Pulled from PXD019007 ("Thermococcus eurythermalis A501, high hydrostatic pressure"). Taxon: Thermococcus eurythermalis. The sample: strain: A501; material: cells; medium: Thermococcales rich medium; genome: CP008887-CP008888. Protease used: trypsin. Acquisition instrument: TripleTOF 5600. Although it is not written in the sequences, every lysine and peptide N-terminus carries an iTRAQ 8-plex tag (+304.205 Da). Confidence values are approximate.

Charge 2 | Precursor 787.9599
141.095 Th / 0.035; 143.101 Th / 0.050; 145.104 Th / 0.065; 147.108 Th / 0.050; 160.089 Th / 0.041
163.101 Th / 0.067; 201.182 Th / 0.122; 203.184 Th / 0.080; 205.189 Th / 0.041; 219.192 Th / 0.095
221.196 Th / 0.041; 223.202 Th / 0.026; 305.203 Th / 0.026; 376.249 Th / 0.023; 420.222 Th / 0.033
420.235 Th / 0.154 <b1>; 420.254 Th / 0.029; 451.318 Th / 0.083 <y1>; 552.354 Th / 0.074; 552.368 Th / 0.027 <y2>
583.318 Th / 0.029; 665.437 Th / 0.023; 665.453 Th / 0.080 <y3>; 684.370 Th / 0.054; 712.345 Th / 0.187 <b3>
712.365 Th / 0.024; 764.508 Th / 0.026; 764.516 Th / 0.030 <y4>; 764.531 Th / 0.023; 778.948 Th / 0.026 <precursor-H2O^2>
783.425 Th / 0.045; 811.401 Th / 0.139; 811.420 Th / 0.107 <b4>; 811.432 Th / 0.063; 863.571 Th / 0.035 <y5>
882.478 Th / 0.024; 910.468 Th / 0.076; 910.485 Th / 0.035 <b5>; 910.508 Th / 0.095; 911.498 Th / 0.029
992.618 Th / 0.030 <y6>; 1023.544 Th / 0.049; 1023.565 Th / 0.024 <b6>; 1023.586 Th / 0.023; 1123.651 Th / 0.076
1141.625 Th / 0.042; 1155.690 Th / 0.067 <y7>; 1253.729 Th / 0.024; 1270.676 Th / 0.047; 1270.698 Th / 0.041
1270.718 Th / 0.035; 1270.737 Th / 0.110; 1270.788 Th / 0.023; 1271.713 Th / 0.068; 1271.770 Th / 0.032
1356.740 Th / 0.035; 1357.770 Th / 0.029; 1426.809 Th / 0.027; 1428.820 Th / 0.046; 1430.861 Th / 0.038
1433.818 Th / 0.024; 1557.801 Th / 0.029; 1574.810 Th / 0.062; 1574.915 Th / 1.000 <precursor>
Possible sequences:
1) DYEVVLTK (confidence 99%)
PTMs: only the fixed ones | Share of listed intensity explained: 44% | Bonds covered: 7 of 7 | Species: Thermococcus eurythermalis | Measured neutral mass: 1573.905 Da | Residues the ladder does not order: none